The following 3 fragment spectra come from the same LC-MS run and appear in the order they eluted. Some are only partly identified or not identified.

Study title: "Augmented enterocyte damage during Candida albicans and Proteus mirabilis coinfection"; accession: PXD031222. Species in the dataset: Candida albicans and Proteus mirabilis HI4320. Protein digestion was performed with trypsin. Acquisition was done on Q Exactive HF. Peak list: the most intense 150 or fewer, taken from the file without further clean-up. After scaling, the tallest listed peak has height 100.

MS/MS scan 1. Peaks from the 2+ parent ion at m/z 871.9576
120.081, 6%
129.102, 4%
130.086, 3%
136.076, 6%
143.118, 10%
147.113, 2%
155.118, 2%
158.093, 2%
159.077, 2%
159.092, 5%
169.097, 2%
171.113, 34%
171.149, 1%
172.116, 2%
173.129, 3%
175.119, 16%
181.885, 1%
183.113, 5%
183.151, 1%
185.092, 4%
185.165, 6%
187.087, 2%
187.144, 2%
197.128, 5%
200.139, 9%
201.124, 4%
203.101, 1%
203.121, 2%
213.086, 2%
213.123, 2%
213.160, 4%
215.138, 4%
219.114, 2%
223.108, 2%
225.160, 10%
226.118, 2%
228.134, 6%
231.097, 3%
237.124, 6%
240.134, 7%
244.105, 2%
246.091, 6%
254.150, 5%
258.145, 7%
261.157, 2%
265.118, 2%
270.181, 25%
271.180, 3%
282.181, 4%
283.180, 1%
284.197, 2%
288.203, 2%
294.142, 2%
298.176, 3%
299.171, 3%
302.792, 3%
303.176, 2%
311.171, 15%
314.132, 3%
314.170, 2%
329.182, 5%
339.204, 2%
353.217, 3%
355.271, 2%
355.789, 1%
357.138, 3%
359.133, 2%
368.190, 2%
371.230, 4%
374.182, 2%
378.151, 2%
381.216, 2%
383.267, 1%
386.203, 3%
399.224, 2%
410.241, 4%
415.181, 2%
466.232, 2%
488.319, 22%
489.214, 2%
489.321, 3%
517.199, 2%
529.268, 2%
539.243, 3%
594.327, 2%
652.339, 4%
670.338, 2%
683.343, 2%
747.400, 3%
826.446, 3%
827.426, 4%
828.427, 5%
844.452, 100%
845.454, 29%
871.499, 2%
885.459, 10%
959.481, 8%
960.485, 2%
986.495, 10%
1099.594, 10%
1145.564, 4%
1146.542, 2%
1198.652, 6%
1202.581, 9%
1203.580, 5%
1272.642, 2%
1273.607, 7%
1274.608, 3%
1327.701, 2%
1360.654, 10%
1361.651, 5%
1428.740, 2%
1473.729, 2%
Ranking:
- VAVISAGWDPGSDSIIR	very strong, 99%
Modifications: none
Bond coverage: 12 of 16
Ion assignments:
m/z 143.118: a2
m/z 158.093: y1-NH3
m/z 159.077: int SA
m/z 159.092: Imm-W
m/z 171.113: b2
m/z 172.116: b2 isotope
m/z 173.129: int IS-CO
m/z 175.119: y1
m/z 183.113: int IS-H2O
m/z 185.092: int DP-CO
m/z 185.165: int VI-CO
m/z 201.124: int IS
m/z 213.086: int DP
m/z 213.160: int VI
m/z 270.181: b3
m/z 271.180: y2-NH3
m/z 284.197: int AVI
m/z 288.203: y2
m/z 329.182: int ISAG
m/z 355.271: a4
m/z 357.138: int DPGS
m/z 359.133: int GWD
m/z 371.230: int AVIS
m/z 383.267: b4
m/z 488.319: y4
m/z 489.321: y4 isotope
m/z 747.400: y7
m/z 826.446: y8-H2O
m/z 827.426: y8-NH3
m/z 844.452: y8
m/z 845.454: y8 isotope
m/z 959.481: y9
m/z 960.485: y9 isotope
m/z 1145.564: y10
m/z 1202.581: y11
m/z 1203.580: y11 isotope
m/z 1273.607: y12
m/z 1274.608: y12 isotope
m/z 1360.654: y13
m/z 1361.651: y13 isotope
m/z 1473.729: y14

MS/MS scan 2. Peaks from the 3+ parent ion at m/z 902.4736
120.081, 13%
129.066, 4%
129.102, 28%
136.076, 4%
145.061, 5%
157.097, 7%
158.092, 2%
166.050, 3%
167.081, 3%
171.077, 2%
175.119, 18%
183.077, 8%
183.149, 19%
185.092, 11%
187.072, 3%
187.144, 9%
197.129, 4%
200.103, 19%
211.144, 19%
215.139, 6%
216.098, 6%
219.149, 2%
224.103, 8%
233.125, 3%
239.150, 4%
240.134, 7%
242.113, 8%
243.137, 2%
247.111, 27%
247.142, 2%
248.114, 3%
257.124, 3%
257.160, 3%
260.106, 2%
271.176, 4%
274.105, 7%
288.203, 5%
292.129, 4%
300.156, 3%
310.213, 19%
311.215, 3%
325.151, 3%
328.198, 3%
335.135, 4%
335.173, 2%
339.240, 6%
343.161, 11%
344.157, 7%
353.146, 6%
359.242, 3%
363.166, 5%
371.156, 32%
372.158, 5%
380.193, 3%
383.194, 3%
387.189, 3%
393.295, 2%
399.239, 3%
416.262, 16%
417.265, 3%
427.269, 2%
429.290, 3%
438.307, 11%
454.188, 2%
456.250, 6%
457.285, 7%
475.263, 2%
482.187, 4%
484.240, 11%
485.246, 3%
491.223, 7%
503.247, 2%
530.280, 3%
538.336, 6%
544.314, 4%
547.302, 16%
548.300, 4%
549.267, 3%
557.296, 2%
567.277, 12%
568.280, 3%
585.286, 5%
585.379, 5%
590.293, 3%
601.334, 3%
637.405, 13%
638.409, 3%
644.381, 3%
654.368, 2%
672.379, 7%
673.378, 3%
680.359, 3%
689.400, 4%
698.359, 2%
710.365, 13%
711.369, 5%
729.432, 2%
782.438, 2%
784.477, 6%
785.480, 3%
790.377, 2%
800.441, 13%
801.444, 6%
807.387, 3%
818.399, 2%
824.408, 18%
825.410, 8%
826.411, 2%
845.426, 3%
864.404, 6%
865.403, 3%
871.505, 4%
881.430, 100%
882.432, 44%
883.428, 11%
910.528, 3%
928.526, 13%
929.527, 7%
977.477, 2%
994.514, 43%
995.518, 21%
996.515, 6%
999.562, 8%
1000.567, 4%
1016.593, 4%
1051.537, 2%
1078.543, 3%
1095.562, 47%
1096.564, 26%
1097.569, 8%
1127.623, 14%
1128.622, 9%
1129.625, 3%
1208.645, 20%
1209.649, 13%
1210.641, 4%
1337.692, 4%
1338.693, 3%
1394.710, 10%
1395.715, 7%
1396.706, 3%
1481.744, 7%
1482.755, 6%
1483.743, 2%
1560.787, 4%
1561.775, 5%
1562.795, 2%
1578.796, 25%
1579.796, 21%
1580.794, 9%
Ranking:
- AQKPIVFSGAQPSGELTIGNYMGALR	very strong, 99%
Modifications: none
Bond coverage: 23 of 25
Ion assignments:
m/z 120.081: Imm-F
m/z 129.066: int GA
m/z 136.076: Imm-Y
m/z 145.061: int SG
m/z 157.097: int PS-CO
m/z 158.092: y1-NH3
m/z 167.081: int PS-H2O
m/z 175.119: y1
m/z 183.077: b2-NH3
m/z 183.149: int PI-CO
m/z 185.092: int PS
m/z 187.072: int GE
m/z 187.144: int LT-CO
m/z 197.129: int LT-H2O
m/z 200.103: b2
m/z 211.144: int PI
m/z 215.139: int LT
m/z 216.098: int SGA
m/z 219.149: int VF-CO
m/z 224.103: int PSG-H2O
m/z 242.113: int PSG
m/z 247.142: int VF
m/z 257.124: int GAQ
m/z 257.160: int QK
m/z 260.106: int MGA
m/z 271.176: y2-NH3
m/z 274.105: int SGE
m/z 288.203: y2
m/z 292.129: int FSG
m/z 300.156: int GEL
m/z 310.213: int PIV
m/z 311.215: int PIV isotope
m/z 328.198: b3
m/z 335.135: int GNY
m/z 339.240: int KPI
m/z 344.157: int SGAQ
m/z 359.242: y3
m/z 363.166: int FSGA
m/z 371.156: int PSGE
m/z 372.158: int PSGE isotope
m/z 387.189: int SGEL
m/z 399.239: y4-NH3
m/z 416.262: y4
m/z 417.265: y4 isotope
m/z 438.307: int KPIV
m/z 456.250: b9-NH3 2+
m/z 484.240: int PSGEL
m/z 485.246: int PSGEL isotope
m/z 530.280: y5-NH3
m/z 538.336: b5
m/z 544.314: int PIVFS
m/z 547.302: y5
m/z 585.286: int PSGELT
m/z 601.334: int PIVFSG
m/z 637.405: b6
m/z 638.409: b6 isotope
m/z 710.365: y6
m/z 711.369: y6 isotope
m/z 784.477: b7
m/z 785.480: b7 isotope
m/z 807.387: y7-NH3
m/z 824.408: y7
m/z 825.410: y7 isotope
m/z 826.411: y7 2nd isotope
m/z 864.404: y8-NH3
m/z 865.403: y8-NH3 isotope
m/z 871.505: b8
m/z 881.430: y8
m/z 882.432: y8 isotope
m/z 883.428: y8 2nd isotope
m/z 928.526: b9
m/z 929.527: b9 isotope
m/z 994.514: y9
m/z 995.518: y9 isotope
m/z 996.515: y9 2nd isotope
m/z 999.562: b10
m/z 1000.567: b10 isotope
m/z 1078.543: y10-NH3
m/z 1095.562: y10
m/z 1096.564: y10 isotope
m/z 1097.569: y10 2nd isotope
m/z 1127.623: b11
m/z 1128.622: b11 isotope
m/z 1129.625: b11 2nd isotope
m/z 1208.645: y11
m/z 1209.649: y11 isotope
m/z 1337.692: y12
m/z 1338.693: y12 isotope
m/z 1394.710: y13
m/z 1395.715: y13 isotope
m/z 1396.706: y13 2nd isotope
m/z 1481.744: y14
m/z 1482.755: y14 isotope
m/z 1560.787: y15-H2O
m/z 1561.775: y15-NH3
m/z 1578.796: y15
m/z 1579.796: y15 isotope
m/z 1580.794: y15 2nd isotope

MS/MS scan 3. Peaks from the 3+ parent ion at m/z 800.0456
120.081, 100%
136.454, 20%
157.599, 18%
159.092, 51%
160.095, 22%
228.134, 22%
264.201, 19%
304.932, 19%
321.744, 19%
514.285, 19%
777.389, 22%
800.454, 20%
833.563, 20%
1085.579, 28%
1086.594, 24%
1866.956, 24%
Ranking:
- QVGLVDEFGDFDDAINAAATMAK	weak, 60%
Ion assignments:
m/z 120.081: Imm-F
m/z 228.134: b2
m/z 777.389: y8